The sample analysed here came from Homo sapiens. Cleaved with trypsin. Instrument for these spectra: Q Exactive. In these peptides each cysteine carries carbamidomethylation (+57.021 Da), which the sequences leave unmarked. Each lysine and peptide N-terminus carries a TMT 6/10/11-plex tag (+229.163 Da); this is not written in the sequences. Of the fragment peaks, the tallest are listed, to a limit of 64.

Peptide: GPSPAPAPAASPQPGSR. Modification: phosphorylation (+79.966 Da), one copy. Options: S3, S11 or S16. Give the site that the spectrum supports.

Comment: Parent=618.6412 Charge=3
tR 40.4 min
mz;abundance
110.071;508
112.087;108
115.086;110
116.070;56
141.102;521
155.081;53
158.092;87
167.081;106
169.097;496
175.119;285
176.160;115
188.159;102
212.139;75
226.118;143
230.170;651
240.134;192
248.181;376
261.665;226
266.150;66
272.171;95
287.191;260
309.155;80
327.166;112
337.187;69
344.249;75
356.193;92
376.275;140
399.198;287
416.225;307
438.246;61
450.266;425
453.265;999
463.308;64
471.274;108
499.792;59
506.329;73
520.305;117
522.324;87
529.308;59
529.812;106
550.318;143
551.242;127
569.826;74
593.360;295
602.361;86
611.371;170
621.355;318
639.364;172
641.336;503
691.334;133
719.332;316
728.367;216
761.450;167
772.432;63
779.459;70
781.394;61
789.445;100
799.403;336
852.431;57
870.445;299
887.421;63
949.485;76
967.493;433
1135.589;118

GPS(+79.97)PAPAPAASPQPGSR, with S3 as the site. Evidence: b5 at 719.332, y8 at 799.403 and y10 at 967.493. Fits S3. Does not fit S11. y6 at 641.336, y8 at 799.403 and y10 at 967.493 can be explained by S3 but not by S16.

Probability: 0.99
Peak annotations: 112.087 [imm(R-NH3)] | 141.102 [internal-PA-CO] | 155.081 [internal-PG] | 158.092 [y1-NH3] | 169.097 [internal-PA] | 175.119 [y1] | 226.118 [internal-PQ] | 230.170 [whole tag] | 240.134 [internal-APA] | 266.150 [internal-PAP] | 287.191 [b1] | 327.166 [internal-PAAS] | 337.187 [internal-PAPA] | 399.198 [y4-NH3] | 416.225 [y4] | 453.265 [b3-H3PO4] | 550.318 [b4-H3PO4] | 551.242 [b3] | 621.355 [b5-H3PO4] | 641.336 [y6] | 691.334 [a5] | 719.332 [b5] | 728.367 [y7] | 781.394 [y8-H2O] | 789.445 [b7-H3PO4] | 799.403 [y8] | 852.431 [y9-H2O] | 870.445 [y9] | 887.421 [b7] | 949.485 [y10-H2O] | 967.493 [y10] | 1135.589 [y12]